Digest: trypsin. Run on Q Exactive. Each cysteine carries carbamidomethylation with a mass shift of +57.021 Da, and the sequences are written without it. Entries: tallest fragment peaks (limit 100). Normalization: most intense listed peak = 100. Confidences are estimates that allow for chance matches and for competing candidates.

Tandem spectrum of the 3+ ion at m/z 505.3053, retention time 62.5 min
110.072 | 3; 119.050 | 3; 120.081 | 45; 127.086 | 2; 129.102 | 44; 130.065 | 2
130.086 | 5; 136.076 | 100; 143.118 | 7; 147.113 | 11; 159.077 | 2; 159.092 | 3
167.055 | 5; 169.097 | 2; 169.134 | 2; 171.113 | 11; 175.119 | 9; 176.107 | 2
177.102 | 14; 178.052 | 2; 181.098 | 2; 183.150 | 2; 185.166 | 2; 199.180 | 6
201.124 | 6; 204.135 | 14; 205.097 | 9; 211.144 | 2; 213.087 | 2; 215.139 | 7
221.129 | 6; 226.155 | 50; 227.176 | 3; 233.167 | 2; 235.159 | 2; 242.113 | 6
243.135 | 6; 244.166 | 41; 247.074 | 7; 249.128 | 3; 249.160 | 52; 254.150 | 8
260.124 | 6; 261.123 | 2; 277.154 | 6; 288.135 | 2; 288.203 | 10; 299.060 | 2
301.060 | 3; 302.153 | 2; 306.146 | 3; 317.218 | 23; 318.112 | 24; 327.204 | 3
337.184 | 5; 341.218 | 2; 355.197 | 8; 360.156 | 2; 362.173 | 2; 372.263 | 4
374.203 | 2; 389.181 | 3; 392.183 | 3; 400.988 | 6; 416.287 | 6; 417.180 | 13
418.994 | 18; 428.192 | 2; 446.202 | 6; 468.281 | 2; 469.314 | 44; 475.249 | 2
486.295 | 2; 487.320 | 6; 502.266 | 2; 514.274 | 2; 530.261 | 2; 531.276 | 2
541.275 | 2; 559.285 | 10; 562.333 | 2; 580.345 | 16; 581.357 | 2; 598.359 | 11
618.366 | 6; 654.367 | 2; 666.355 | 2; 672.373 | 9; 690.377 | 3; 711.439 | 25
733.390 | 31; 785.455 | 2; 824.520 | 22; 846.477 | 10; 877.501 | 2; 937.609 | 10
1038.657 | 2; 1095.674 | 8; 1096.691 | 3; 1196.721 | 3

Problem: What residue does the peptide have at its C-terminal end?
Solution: Lysine, i.e. K.

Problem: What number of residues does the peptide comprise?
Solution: Peptide length = 14 residues.

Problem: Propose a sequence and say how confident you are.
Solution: IGFTGTLLIEPKPK, probability 99%

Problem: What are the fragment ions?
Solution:
  147.113 y1
  244.166 y2
  372.263 y3
  469.314 y4
  235.159 y4(2+)
  598.359 y5
  711.439 y6
  824.520 y7
  937.609 y8
  1038.657 y9
  1095.674 y10
  1196.721 y11
  171.113 b2
  690.377 b7
  129.102 y1-H2O
  130.086 y1-NH3
  226.155 y2-H2O
  580.345 y5-H2O
  559.285 b6-H2O
  672.373 b7-H2O
  785.455 b8-H2O
  143.118 a2
  242.113 TGT-H2O internal
  260.124 TGT internal
  288.135 GFT-H2O internal
  306.146 GFT internal
  337.184 EPK-H2O internal
  355.197 EPK internal
  468.281 IEPK internal
  120.081 imm F

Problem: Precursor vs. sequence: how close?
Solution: Theoretical m/z 505.3045; mass error +1.7 ppm.

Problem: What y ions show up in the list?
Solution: y1, y2, y3, y4, y5, y6, y7, y8, y9, y10 and y11.

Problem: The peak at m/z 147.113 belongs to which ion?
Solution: m/z: 147.113 | Ion: y1 | Description: the last residue (K), charge 1+

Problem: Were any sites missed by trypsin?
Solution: No missed sites.